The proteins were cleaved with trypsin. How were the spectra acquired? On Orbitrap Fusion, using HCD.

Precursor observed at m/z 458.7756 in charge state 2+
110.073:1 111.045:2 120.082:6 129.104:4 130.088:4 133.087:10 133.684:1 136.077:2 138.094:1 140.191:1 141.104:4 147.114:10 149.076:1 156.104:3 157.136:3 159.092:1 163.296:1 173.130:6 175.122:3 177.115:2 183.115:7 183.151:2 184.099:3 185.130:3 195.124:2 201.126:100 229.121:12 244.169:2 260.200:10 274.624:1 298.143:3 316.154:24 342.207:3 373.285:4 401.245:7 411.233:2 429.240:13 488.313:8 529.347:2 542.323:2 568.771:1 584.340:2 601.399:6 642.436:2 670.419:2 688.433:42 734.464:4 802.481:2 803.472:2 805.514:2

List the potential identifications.
DLSIDIIK
P(correct): 99%
Other possibilities: none in contention

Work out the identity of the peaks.
a2 201.13, y6 688.43, b3 316.15, b4 429.24, b2 229.12, y2 260.20, y1 147.11, y4 488.31, a4 401.25, y5 601.40, y1-H2O 129.10, y3 373.29, y1-NH3 130.09, b3-H2O 298.14, int. IDI 342.21, b4-H2O 411.23, y6-H2O 670.42

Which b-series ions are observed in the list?
b2, b3 and b4.